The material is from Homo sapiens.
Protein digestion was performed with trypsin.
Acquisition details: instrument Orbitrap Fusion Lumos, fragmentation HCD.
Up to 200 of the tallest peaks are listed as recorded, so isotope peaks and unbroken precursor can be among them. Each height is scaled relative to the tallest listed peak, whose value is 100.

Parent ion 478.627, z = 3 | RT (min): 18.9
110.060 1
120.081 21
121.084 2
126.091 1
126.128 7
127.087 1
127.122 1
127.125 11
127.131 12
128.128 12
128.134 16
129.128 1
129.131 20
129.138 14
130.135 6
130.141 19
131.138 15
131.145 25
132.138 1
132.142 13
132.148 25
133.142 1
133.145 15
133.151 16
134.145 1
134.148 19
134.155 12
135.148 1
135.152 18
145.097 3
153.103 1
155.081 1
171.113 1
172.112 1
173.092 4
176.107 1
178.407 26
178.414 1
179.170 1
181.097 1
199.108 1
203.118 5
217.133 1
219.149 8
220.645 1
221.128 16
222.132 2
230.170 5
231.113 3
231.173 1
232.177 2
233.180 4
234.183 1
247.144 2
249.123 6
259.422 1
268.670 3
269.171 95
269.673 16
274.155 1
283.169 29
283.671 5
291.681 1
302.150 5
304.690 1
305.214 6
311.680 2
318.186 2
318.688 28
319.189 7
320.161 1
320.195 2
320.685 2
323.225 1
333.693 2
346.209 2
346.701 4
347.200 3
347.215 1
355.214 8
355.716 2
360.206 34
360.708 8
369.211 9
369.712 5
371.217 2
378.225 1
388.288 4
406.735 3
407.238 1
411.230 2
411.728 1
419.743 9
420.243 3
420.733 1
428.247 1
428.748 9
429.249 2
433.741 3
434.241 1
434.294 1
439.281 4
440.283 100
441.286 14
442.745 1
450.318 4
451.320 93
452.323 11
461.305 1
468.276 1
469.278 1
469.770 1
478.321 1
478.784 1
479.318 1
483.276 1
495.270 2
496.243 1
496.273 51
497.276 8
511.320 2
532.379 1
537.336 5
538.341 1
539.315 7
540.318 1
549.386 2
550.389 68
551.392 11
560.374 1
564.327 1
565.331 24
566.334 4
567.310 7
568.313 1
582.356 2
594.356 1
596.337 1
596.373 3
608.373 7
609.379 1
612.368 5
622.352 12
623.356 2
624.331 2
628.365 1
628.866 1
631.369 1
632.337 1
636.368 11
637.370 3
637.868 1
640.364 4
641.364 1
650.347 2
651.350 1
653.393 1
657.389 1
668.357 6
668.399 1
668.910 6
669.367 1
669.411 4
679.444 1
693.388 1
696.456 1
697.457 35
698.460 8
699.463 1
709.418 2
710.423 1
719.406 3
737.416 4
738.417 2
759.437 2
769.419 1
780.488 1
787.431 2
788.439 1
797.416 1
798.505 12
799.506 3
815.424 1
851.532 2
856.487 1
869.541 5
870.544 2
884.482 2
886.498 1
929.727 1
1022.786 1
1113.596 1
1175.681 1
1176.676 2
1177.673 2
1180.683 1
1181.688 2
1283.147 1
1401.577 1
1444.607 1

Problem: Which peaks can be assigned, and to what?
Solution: y1 at 451.320, y2 at 550.389, y3 at 697.457, reporter ion at 132.148, reporter ion at 131.145, b2 at 565.331, F immonium at 120.081, reporter ion at 129.131, reporter ion at 130.141, reporter ion at 134.148, reporter ion at 135.152, reporter ion at 133.151, reporter ion at 128.134, reporter ion at 131.138, reporter ion at 133.145, reporter ion at 129.138, reporter ion at 132.142, reporter ion at 134.155, reporter ion at 127.131, reporter ion at 128.128, y4 at 798.505, reporter ion at 127.125, b3 at 636.368, y2 iso1 at 551.392, y1 iso1 at 452.323, y3 iso1 at 698.460, reporter ion at 126.128, a3 at 608.373, reporter ion at 130.135, cleaved tag at 305.214, int. ATF-18 at 302.150, y5 at 869.541, a2 at 537.336, b4 at 737.416, b2 iso1 at 566.334, b3 iso1 at 637.370, y4 iso1 at 799.506, b4-18 at 719.406, a4 at 709.418, y5 iso1 at 870.544, b4 iso1 at 738.417, F immonium iso1 at 121.084, b5 at 884.482, y5-18 at 851.532, a5 at 856.487, y1-17 at 434.294, a2 iso1 at 538.341, a3 iso1 at 609.379, reporter ion at 133.142, y4-18 at 780.488, reporter ion at 135.148, reporter ion at 134.145, a4 iso1 at 710.423, reporter ion at 132.138, reporter ion at 127.122, y2-18 at 532.379, y3 iso2 at 699.463, reporter ion at 129.128, y3-18 at 679.444, int. ATF at 320.161

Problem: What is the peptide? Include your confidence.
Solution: [+304.2071]-PYATFVK[+304.2071]
Certainty: almost certain

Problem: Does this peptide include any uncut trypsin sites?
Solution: There are none.